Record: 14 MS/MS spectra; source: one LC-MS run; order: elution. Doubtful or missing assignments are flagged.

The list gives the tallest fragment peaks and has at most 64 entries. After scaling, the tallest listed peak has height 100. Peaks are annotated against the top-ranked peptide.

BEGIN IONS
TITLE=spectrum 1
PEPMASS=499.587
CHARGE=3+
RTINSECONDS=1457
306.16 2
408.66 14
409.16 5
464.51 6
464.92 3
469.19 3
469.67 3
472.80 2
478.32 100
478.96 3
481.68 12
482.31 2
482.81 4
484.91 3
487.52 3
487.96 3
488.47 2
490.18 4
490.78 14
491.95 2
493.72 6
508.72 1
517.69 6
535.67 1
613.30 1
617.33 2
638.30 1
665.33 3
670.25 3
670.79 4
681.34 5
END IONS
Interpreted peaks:
408.66	y7 2+
681.34	b3 +[+304.2071]-M[+15.9949]ND
Top candidate: [+304.2071]-M[+15.9949]NDSATERPR
Match probability: 0.60

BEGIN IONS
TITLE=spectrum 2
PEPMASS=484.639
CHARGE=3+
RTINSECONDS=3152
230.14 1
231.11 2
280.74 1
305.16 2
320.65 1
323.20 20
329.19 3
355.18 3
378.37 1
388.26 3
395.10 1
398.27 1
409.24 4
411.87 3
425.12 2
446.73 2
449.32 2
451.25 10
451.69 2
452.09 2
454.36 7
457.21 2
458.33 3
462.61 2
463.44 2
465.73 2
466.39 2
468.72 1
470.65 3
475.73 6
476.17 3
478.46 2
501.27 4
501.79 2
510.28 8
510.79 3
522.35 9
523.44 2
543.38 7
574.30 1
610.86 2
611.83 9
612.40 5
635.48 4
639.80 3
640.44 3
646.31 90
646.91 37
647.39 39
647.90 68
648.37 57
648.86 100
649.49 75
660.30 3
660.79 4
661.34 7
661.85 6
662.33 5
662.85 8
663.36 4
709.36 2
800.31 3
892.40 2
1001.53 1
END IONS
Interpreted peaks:
451.25	y1 +K[+304.2071]
522.35	y2 +A
635.48	y3 +L
446.73	y5 2+ +PC[+57.0215]
409.24	b4 2+
501.27	b6 2+ +LA
543.38	b2-NH3
640.44	b3-NH3
523.44	y2 isotope
Top candidate: [+304.2071]-RVPC[+57.0215]LAK[+304.2071]
Match probability: 0.90
Molecular formula: C52[13C]14H116N14[15N]4O15S
Explained intensity: 7%
Stretches of unproven order: R1-V2, P3-C4

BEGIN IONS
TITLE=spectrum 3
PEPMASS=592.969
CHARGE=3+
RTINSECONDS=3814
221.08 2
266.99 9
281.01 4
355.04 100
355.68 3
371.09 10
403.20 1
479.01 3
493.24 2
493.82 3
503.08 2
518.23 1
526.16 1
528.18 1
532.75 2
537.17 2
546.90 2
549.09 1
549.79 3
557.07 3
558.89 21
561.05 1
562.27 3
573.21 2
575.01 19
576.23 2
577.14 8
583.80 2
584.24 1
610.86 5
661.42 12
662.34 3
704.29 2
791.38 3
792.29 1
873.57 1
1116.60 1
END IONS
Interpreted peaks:
791.38	y7
1116.60	y10 +PDL
558.89	y10 2+
562.27	b3 +[+304.2071]-GAE
661.42	b4 +V
493.82	b7 2+ +PDL
537.17	b8 2+ +S
549.79	y10-H2O 2+
662.34	b4 isotope
792.29	y7 isotope
Top candidate: [+304.2071]-GAEVPDLSDADVER
Match probability: 0.90
Molecular formula: C68[13C]7H122N18[15N]2O29
Explained intensity: 21%
Stretches of unproven order: G1-E3, P5-L7, D9-R14

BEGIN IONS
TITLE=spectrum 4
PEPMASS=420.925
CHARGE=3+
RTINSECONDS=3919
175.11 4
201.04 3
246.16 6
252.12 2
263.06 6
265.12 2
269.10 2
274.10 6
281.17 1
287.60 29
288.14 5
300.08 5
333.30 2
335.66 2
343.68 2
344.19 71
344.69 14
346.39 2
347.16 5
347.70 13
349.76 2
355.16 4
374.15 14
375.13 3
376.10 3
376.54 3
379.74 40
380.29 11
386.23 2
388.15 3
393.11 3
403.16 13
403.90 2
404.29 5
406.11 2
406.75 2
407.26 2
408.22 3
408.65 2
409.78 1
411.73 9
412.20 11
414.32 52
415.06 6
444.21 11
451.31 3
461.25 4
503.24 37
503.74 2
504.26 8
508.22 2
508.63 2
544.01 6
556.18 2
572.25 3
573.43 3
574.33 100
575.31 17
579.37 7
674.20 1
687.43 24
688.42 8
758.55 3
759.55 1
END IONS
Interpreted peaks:
175.11	y1 +R
246.16	y2 +A
374.15	y3 +Q
503.24	y4 +E
287.60	y5 2+ +A
461.25	b2 +[+304.2071]-VG
758.55	b5 +LLA
379.74	b5 2+
444.21	b6 2+ +E
544.01	b8 2+ +QA
344.19	y6 2+ or b4 2+
574.33	y5 or b3
687.43	b4 or y6
375.13	y3 isotope
759.55	b5 isotope
Top candidate: [+304.2071]-VGLLAEQAR
Match probability: 0.99
Molecular formula: C49[13C]7H98N14[15N]2O16
Explained intensity: 57%
Stretches of unproven order: V1-G2

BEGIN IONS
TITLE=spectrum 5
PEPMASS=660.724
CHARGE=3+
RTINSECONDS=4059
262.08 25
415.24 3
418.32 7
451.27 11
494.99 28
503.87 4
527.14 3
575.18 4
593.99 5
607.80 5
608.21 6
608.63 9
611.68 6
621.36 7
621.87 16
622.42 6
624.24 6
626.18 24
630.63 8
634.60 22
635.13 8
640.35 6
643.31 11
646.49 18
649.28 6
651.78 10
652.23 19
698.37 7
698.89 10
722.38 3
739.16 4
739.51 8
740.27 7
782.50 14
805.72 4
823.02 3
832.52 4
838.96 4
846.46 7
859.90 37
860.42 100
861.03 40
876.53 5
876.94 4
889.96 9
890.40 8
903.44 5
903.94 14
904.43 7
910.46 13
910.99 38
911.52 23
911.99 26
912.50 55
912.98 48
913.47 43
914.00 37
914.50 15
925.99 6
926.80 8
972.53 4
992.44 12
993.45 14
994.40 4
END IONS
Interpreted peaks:
262.08	y2 +SR
739.51	y7
992.44	y10 +PGV
418.32	b1 +[+304.2071]-L
832.52	b5
494.99	b6 2+ +R
621.87	b9 2+ +PGV
698.89	b11 2+ +PG
860.42	b14 2+ +PPE
903.94	b15 2+ +S
722.38	y7-NH3
Top candidate: [+304.2071]-LLTTVRPGVPGPPESR
Match probability: 0.90
Molecular formula: C82[13C]7H151N23[15N]2O25
Explained intensity: 24%
Stretches of unproven order: L2-V5, P7-V9, P10-G11, P12-E14

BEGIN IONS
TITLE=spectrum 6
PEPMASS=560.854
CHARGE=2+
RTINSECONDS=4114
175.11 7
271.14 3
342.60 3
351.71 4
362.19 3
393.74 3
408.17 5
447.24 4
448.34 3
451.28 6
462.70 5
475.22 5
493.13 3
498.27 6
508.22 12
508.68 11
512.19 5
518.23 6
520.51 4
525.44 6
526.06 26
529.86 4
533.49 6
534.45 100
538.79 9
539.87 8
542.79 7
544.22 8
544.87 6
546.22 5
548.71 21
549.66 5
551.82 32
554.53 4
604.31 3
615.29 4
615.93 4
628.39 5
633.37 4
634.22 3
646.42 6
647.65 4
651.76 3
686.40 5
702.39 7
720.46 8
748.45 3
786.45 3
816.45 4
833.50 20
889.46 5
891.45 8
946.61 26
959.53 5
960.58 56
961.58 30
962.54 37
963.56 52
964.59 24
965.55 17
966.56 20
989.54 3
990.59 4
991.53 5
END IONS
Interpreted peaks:
175.11	y1 +R
646.42	y6
362.19	b1 +[+304.2071]-G
475.22	b2 +L
633.37	b4 +GT
720.46	b5 +S
833.50	b6 +L
946.61	b7 +L
271.14	y2-NH3
628.39	y6-H2O
615.29	b4-H2O
702.39	b5-H2O
447.24	a2
551.82	precursor-H2O 2+
Top candidate: [+304.2071]-GLGTSLLR
Match probability: 0.90
Molecular formula: C43[13C]7H90N12[15N]2O14
Explained intensity: 19%
Stretches of unproven order: G3-T4

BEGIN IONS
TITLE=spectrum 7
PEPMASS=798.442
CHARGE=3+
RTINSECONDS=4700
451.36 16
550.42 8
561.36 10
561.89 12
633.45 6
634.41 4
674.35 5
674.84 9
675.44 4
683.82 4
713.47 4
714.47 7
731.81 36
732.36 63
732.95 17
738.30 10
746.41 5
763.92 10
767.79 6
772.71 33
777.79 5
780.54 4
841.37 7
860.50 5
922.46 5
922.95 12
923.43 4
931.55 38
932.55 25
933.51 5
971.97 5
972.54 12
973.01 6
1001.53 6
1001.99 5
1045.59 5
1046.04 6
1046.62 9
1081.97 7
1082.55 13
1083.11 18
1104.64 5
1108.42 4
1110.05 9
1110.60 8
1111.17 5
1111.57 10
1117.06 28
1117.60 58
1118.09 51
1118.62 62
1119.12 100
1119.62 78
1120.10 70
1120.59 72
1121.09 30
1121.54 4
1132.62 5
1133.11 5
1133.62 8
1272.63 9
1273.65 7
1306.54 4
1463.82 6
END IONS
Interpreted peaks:
451.36	y1 +K[+304.2071]
550.42	y2 +V
713.47	y3 +Y
860.50	y4 +F
931.55	y5 +A
1046.62	y6 +D
1272.63	y8 +PE
973.01	y14 2+
1001.53	y15 2+ +G
633.45	b4
780.54	b5 +F
561.36	b8 2+ +GQR
674.84	b10 2+ +PE
732.36	b11 2+ +D
922.95	b14 2+ +AFY
971.97	b15 2+ +V
1104.64	b8-NH3
932.55	y5 isotope
1273.65	y8 isotope
Top candidate: [+304.2071]-SGALFGQRPEDAFYVK[+304.2071]
Match probability: 0.90
Molecular formula: C98[13C]14H171N23[15N]4O30
Explained intensity: 22%
Stretches of unproven order: A3-L4, G6-R8, P9-E10

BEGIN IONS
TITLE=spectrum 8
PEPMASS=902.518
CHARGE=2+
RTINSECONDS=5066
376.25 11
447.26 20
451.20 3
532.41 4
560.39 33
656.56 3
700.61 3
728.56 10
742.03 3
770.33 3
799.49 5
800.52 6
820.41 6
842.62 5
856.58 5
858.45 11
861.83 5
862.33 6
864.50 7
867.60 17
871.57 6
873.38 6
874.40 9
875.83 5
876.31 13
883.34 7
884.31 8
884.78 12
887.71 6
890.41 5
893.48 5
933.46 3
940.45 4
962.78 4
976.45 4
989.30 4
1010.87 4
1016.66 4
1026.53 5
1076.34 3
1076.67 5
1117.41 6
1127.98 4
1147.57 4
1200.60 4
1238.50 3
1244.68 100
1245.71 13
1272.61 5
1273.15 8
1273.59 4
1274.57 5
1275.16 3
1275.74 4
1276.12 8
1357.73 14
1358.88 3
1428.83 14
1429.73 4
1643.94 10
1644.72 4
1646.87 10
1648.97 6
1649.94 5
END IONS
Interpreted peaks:
864.50	y8
1076.67	y10 +PD
1147.57	y11 +A
1244.68	y12 +P
1357.73	y13 +L
1428.83	y14 +A
376.25	b1 +[+304.2071]-A
447.26	b2 +A
560.39	b3 +L
728.56	b5 +PA
940.45	b7 +PD
532.41	a3
893.48	precursor-H2O 2+
1245.71	y12 isotope
1429.73	y14 isotope
Top candidate: [+304.2071]-AALPAPDFTAVVTAR
Match probability: 0.99
Molecular formula: C76[13C]7H135N19[15N]2O23
Explained intensity: 47%
Stretches of unproven order: P6-D7, F8-R15

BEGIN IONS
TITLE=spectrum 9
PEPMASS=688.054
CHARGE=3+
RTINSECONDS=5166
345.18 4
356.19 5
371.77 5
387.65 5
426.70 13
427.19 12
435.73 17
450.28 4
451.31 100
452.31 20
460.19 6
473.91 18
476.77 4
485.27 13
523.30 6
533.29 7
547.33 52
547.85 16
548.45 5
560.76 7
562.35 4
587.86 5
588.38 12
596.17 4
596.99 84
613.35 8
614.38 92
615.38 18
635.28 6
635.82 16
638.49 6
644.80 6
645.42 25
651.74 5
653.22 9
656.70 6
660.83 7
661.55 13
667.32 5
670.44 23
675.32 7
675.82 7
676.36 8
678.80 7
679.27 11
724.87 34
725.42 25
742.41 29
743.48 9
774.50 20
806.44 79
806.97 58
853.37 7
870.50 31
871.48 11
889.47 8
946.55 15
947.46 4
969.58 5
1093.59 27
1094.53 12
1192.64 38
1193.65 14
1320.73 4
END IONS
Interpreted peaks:
451.31	y1 +K[+304.2071]
614.38	y2 +Y
742.41	y3 +Q
371.77	y3 2+
870.50	y4 +Q
435.73	y4 2+
969.58	y5 +V
485.27	y5 2+
644.80	y8 2+ +DGF
562.35	b3 +[+304.2071]-AGE
675.32	b4 +L
774.50	b5 +V
889.47	b6 +D
946.55	b7 +G
473.91	b7 2+
1093.59	b8 +F
547.33	b8 2+
1192.64	b9 +V
596.99	b9 2+
1320.73	b10 +Q
660.83	b10 2+
724.87	b11 2+ +Q
806.44	b12 2+ +Y
635.82	y8-H2O 2+
452.31	y1 isotope
615.38	y2 isotope
743.48	y3 isotope
871.48	y4 isotope
947.46	b7 isotope
1094.53	b8 isotope
1193.65	b9 isotope
Top candidate: [+304.2071]-AGELVDGFVQQYK[+304.2071]
Match probability: 0.99
Molecular formula: C82[13C]14H150N18[15N]4O27
Explained intensity: 70%
Stretches of unproven order: A1-E3

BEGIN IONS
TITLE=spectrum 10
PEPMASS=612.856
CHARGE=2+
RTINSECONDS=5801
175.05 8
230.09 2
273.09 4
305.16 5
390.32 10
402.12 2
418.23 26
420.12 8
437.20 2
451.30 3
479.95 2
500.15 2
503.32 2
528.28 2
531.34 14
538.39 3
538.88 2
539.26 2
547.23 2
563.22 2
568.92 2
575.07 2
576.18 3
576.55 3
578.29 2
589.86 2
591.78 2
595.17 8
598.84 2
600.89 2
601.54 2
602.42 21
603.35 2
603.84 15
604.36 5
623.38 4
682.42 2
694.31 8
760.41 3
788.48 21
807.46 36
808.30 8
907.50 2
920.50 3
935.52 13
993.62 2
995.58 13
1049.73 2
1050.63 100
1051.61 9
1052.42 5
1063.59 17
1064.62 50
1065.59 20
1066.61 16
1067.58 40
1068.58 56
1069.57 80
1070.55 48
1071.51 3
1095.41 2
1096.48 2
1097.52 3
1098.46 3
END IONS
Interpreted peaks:
175.05	y1 +R
437.20	y3 +FD
623.38	y4 +W
694.31	y5 +A
807.46	y6 +L
418.23	b1 +[+304.2071]-I
531.34	b2 +L
602.42	b3 +A
788.48	b4 +W
935.52	b5 +F
1050.63	b6 +D
273.09	y2-NH3
420.12	y3-NH3
390.32	a1
760.41	a4
907.50	a5
603.84	precursor-H2O 2+
603.35	b3 isotope
808.30	y6 isotope
1051.61	b6 isotope
Top candidate: [+304.2071]-ILAWFDR
Match probability: 0.99
Molecular formula: C53[13C]7H90N12[15N]2O13
Explained intensity: 42%
Stretches of unproven order: none

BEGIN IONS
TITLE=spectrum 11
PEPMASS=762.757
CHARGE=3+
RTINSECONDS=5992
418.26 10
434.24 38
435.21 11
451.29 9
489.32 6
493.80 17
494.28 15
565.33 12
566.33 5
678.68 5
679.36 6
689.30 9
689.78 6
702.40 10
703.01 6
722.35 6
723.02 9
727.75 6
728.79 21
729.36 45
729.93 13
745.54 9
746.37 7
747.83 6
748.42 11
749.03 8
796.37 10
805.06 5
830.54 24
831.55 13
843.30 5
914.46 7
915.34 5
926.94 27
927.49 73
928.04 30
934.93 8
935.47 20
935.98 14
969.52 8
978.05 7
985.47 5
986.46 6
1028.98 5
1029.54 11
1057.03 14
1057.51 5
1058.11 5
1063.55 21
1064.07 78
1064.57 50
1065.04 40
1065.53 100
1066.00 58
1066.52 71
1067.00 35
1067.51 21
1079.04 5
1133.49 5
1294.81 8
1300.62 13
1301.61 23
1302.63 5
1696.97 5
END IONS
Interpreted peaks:
434.24	y4
843.30	y7 +FFD
914.46	y8 +A
985.47	y9 +A
1300.62	y12 +PAF
729.36	y13 2+ +R
935.47	y17 2+
418.26	b1 +[+304.2071]-I
489.32	b2 +A
830.54	b5 +LLD
986.46	b6 +R
494.28	b6 2+
1301.61	b9 +PAF
722.35	b11 2+ +AA
796.37	b12 2+ +F
927.49	b14 2+ +FD
1057.03	b17 2+ +TTG
679.36	y6-NH3
969.52	b6-NH3
1065.53	b7-H2O
435.21	y4 isotope
831.55	b5 isotope
915.34	y8 isotope
1302.63	b9 isotope
Top candidate: [+304.2071]-IALLDRPAFAAFFDTTGR
Match probability: 0.99
Molecular formula: C100[13C]7H165N25[15N]2O28
Explained intensity: 41%
Stretches of unproven order: L3-D5, P7-F9, F13-D14, T15-G17

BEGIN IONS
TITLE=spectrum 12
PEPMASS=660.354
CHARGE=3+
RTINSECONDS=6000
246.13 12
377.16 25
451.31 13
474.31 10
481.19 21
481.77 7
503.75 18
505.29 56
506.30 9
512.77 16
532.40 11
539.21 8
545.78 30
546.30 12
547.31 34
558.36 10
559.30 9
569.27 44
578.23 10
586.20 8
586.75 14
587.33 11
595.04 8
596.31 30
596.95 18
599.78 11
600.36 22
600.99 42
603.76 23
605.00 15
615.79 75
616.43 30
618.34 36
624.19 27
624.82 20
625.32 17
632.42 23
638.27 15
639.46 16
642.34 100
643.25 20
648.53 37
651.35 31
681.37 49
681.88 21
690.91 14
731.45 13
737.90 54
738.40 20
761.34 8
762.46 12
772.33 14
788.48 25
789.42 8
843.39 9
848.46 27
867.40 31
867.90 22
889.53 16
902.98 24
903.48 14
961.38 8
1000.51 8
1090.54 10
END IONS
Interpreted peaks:
246.13	y2 +AR
377.16	y3 +M
505.29	y4 +Q
618.34	y5 +L
731.45	y6 +L
788.48	y7 +G
889.53	y8 +T
848.46	b5
1090.54	b7 +LE
545.78	b7 2+
596.31	b8 2+ +T
624.82	b9 2+ +G
681.37	b10 2+ +L
737.90	b11 2+ +L
867.40	b13 2+ +QM
902.98	b14 2+ +A
600.36	y5-H2O
1000.51	y9-H2O
615.79	b9-H2O 2+
587.33	b8-H2O 2+ or b3-NH3
506.30	y4 isotope
789.42	y7 isotope
Top candidate: [+304.2071]-GELDELETGLLQMAR
Match probability: 0.99
Molecular formula: C78[13C]7H144N20[15N]2O29S
Explained intensity: 42%
Stretches of unproven order: G1-E5, L6-E7

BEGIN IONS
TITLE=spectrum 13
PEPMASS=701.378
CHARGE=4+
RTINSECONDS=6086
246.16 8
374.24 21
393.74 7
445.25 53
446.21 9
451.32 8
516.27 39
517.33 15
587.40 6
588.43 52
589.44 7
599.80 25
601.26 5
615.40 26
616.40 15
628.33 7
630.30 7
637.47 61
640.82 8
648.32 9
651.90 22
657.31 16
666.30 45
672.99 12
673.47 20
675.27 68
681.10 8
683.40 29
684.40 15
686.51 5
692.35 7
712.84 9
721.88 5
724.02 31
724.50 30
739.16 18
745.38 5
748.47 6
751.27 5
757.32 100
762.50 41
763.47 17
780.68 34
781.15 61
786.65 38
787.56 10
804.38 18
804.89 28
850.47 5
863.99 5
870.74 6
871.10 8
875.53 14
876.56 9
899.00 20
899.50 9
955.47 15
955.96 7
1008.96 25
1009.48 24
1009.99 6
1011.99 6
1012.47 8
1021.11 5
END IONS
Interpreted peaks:
246.16	y2 +AR
374.24	y3 +Q
445.25	y4 +A
516.27	y5 +A
615.40	y6 +V
762.50	y7 +F
875.53	y8 +L
681.10	y13 2+
1008.96	y19 2+
588.43	b3 +[+304.2071]-VLA
757.32	b12 2+
1021.11	b17 2+
748.47	b12-H2O 2+
899.00	b15-H2O 2+
955.47	b16-H2O 2+
446.21	y4 isotope
589.44	b3 isotope
763.47	y7 isotope
876.56	y8 isotope
Top candidate: [+304.2071]-VLAPTPDDSLEAGDELLFVAAQAR
Match probability: 0.99
Molecular formula: C118[13C]7H201N29[15N]2O41
Explained intensity: 38%
Stretches of unproven order: V1-A3, P4-T5, P6-E11, G13-L16, A23-R24

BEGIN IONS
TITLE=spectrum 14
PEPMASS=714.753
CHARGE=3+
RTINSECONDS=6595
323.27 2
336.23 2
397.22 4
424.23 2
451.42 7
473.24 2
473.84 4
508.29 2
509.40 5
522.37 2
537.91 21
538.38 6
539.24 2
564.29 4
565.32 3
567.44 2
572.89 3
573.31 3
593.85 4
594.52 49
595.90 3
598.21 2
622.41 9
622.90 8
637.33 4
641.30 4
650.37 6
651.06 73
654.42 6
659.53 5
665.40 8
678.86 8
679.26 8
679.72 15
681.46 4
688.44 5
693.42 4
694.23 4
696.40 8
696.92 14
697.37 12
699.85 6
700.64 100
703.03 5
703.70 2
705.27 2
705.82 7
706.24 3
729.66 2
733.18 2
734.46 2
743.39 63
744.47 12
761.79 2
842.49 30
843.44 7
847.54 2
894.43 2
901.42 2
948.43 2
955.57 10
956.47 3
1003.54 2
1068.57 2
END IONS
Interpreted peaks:
743.39	y7
842.49	y8 +V
955.57	y9 +L
1068.57	y10 +L
734.46	b5
847.54	b6 +I
537.91	b9 2+ +VAG
594.52	b10 2+ +L
651.06	b11 2+ +L
700.64	b12 2+ +V
659.53	b4-H2O
696.40	y14-NH3 2+ or y14-H2O 2+
744.47	y7 isotope
843.44	y8 isotope
956.47	y9 isotope
Top candidate: [+304.2071]-STLAGIVAGLLVPDAGEVR
Match probability: 0.90
Molecular formula: C89[13C]7H165N23[15N]2O29
Explained intensity: 64%
Stretches of unproven order: S1-G5, V7-G9, P13-R19

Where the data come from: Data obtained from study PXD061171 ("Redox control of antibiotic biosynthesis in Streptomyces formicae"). Taxon: Streptomyces formicae. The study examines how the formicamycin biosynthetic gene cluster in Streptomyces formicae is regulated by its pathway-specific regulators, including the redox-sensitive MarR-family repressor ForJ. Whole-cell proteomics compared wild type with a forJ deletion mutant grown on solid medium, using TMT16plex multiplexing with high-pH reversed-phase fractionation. The digesting enzyme was trypsin. The measurements used Orbitrap Eclipse as the mass spectrometer and CID for fragmentation. Low-resolution MS/MS; allow 0.5 m/z on fragment masses.